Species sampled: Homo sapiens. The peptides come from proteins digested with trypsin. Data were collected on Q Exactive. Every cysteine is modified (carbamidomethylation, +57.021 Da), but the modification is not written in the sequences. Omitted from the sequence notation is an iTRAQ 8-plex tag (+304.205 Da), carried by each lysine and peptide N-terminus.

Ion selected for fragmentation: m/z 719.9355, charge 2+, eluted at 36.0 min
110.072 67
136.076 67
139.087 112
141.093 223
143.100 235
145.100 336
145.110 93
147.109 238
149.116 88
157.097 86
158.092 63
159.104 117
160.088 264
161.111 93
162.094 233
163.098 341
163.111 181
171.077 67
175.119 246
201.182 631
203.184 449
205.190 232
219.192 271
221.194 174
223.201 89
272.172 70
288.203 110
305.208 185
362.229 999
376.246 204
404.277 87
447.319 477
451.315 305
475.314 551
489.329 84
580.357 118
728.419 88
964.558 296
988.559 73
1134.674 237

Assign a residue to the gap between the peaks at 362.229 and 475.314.
The spacing of 113.085 matches leucine or isoleucine (L/I), whose residue mass is 113.084.

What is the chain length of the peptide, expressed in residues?
Its length is 8 residues.

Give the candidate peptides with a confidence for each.
GLPSSIEK (prob. 98%)

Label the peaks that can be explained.
451.315 y(1), 580.357 y(2), 964.558 y(6), 362.229 b(1), 475.314 b(2), 988.559 b(7), 728.419 b(5)-18, 447.319 a(2), 305.208 cleaved tag

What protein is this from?
Immunoglobulin heavy constant gamma 4 (IGHG4, P01861), residues 207 to 214.

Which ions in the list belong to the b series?
b1, b2 and b7.